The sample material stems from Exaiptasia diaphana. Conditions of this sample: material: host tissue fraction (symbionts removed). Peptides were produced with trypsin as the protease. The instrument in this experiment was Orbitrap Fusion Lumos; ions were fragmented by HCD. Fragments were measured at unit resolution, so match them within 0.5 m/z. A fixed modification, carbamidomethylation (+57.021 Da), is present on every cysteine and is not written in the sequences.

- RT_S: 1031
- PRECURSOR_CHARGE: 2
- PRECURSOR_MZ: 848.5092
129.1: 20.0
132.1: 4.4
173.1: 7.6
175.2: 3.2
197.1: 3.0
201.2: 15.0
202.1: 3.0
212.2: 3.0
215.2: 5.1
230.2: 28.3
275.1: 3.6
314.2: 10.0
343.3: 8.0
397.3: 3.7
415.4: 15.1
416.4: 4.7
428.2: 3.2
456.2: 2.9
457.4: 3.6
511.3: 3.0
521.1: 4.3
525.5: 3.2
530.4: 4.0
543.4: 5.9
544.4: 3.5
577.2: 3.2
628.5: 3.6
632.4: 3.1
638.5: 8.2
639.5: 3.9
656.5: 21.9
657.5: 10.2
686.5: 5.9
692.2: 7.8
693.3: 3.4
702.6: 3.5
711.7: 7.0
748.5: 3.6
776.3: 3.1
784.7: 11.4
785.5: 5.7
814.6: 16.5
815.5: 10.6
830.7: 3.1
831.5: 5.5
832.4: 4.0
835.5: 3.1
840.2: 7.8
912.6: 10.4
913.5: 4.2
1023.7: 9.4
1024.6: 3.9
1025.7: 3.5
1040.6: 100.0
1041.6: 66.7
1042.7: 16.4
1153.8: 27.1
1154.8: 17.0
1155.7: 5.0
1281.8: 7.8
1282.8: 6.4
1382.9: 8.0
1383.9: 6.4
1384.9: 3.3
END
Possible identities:
1) SLITKIPEKRPNATK (confidence 99%)
PTMs: none
Formula: C75H134N22O22
Theoretical neutral mass: 1695.0043 Da
Precursor error: -0.3 ppm
Intensity explained: 72%
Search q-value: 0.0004
Protein: Protein kinase domain-containing protein (A0A913YEG5)
Location: 256-270
Organism: Exaiptasia diaphana
Order not shown by the fragments: S1-L2, P7-E8, P11-K15
Peak annotations: y5 = 530.4, y6 = 686.5, y7 = 814.6, y9 = 1040.6, y10 = 1153.8, y11 = 1281.8, y12 = 1382.9, y13++ = 748.5, b2 = 201.2, b3 = 314.2, b4 = 415.4, b5 = 543.4, b6 = 656.5, y1-H2O = 129.1, y2-H2O = 230.2, y9-NH3 = 1023.7, b4-H2O = 397.3, b5-H2O = 525.5, b6-H2O = 638.5, a2 = 173.1, a6 = 628.5, b4 isotope = 416.4, b6 isotope = 657.5, y7 isotope = 815.5, y9-NH3 isotope = 1024.6, y9 isotope = 1041.6, y10 isotope = 1154.8, y11 isotope = 1282.8, y12 isotope = 1383.9